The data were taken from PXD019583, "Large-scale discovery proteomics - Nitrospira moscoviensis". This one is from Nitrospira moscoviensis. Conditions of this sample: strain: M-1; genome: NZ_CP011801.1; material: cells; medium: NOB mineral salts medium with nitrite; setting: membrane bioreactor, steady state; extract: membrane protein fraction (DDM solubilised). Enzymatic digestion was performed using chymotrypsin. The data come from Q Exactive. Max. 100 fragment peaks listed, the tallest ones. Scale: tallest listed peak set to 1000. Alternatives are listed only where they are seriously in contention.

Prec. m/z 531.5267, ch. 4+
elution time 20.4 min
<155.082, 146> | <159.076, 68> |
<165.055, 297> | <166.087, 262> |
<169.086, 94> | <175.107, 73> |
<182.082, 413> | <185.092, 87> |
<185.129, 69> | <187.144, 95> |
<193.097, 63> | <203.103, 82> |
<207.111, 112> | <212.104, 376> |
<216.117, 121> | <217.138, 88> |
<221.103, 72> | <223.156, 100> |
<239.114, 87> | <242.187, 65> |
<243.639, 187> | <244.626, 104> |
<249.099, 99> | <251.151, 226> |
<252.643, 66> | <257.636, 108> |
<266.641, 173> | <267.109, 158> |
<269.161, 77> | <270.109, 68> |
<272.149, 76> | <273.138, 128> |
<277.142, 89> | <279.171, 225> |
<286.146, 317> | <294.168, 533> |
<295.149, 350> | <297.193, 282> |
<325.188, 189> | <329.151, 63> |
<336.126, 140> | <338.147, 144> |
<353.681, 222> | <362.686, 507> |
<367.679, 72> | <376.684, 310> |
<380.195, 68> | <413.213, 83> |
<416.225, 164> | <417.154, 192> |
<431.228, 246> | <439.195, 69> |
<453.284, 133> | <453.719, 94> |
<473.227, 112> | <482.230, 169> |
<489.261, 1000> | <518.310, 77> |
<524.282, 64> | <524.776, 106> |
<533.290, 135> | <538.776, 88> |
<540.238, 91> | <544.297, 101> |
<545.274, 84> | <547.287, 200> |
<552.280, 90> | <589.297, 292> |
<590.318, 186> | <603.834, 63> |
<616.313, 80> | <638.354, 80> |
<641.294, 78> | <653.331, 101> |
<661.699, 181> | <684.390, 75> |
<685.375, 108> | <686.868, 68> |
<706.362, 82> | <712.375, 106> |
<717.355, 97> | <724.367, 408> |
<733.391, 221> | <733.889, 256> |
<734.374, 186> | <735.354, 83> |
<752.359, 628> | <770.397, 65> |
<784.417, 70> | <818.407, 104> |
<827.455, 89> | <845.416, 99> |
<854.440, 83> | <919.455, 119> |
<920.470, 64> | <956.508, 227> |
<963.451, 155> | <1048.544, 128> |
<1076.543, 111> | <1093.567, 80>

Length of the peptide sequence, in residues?
Number of residues: 19.

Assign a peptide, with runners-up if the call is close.
1) RHHTGYPGGLKTTTAEHLF: 99%

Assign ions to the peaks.
- 166.087: y1
- 207.111: b3-H2O²⁺
- 212.104: int(PGG)
- 216.117: b3²⁺
- 257.636: b4-H2O²⁺
- 266.641: b4²⁺
- 273.138: y4²⁺
- 277.142: b2-NH3
- 279.171: y2
- 286.146: b5-H2O²⁺
- 294.168: b2
- 295.149: b5²⁺
- 325.188: int(PGGL)
- 338.147: int(AEH)
- 367.679: b6-H2O²⁺
- 376.684: b6²⁺
- 380.195: int(EHL)
- 413.213: b3-H2O
- 416.225: y3
- 431.228: b3
- 439.195: int(TAEH)
- 453.284: int(PGGLK)
- 453.719: b8²⁺
- 473.227: b9-H2O²⁺
- 482.230: b9²⁺
- 524.282: y9²⁺
- 538.776: b10²⁺
- 545.274: y4
- 589.297: b5
- 616.313: y5
- 653.331: b18³⁺
- 717.355: y6
- 724.367: a6
- 752.359: b6
- 818.407: y7
- 845.416: b16-H2O²⁺
- 854.440: b16²⁺
- 919.455: y8
- 963.451: b9
- 1048.544: a10
- 1076.543: b10

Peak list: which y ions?
y1, y2, y3, y4, y5, y6, y7, y8 and y9.

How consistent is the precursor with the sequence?
Theoretical m/z 531.5250; mass error +3.2 ppm.

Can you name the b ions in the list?
b2, b3, b4, b5, b6, b8, b9, b10, b16 and b18.